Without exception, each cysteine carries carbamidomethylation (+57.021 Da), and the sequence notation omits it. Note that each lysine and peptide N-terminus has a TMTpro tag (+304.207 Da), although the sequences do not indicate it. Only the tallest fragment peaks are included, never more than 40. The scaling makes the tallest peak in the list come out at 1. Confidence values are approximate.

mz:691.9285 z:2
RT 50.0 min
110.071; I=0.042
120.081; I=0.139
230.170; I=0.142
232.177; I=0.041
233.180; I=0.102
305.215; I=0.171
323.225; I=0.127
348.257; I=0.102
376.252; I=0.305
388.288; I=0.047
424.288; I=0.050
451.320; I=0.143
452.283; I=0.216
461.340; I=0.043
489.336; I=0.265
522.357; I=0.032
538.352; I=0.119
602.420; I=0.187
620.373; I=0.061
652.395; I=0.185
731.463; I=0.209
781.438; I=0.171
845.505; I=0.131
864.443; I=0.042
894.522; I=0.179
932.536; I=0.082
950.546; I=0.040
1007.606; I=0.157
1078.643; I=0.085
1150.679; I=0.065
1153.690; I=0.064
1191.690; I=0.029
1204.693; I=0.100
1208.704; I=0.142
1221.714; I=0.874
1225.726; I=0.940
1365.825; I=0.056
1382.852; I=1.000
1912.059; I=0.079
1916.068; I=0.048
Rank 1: ALLENSK
Est. probability: 0.55
Alternative assignments: ALELNSK 0.20
The peaks leave doubt about the order of one residue pair.
Peak labels, assuming the first:
451.320  y1 +K
538.352  y2 +S
652.395  y3 +N
781.438  y4 +E
894.522  y5 +L
1007.606  y6 +L
376.252  b1 +A
489.336  b2 +L
602.420  b3 +L
731.463  b4 +E
845.505  b5 +N
932.536  b6 +S
348.257  a1
461.340  a2
1382.852  prec
305.215  intact tag

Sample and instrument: Derived from Rattus norvegicus. Recorded for this sample: material: hippocampus; time: aged (70 weeks old at start); tmt mix: ethanol gavage and water gavage rats; fraction: 9. The enzyme used for digestion was trypsin. These spectra were measured on Q Exactive HF.